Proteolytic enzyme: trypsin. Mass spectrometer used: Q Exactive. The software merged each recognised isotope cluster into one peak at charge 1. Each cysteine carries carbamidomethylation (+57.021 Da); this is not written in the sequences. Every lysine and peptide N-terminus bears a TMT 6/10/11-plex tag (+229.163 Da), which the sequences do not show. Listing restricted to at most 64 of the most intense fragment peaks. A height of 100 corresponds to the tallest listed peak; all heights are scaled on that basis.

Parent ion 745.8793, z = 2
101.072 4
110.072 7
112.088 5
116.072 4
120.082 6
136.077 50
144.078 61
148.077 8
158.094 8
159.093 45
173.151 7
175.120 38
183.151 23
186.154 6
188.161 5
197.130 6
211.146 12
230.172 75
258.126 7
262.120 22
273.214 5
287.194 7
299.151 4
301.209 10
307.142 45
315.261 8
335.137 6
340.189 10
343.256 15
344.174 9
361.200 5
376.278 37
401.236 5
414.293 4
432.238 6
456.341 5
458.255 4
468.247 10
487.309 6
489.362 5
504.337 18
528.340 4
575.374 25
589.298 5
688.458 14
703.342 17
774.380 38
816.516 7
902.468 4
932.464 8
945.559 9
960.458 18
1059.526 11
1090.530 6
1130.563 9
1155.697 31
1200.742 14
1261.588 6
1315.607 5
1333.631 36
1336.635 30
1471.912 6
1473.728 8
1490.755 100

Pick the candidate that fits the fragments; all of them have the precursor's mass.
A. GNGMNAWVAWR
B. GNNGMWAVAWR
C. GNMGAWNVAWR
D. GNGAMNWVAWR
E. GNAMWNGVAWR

A, i.e. GNGMNAWVAWR. Matching b and y ions: 14 for A, 10 for B, 11 for C, 11 for D and 9 for E.

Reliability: 99%
Annotation: 112.09 [imm(R-17)], 158.09 [y1-17], 159.09 [imm(W)], 175.12 [y1], 230.17 [whole tag], 287.19 [b1], 344.17 [y2-17], 361.20 [y2], 401.24 [b2], 432.24 [y3], 458.26 [b3], 589.30 [b4], 703.34 [b5], 774.38 [b6], 902.47 [y7], 932.46 [a7], 960.46 [b7], 1059.53 [b8], 1090.53 [y9], 1130.56 [b9], 1490.76 [p]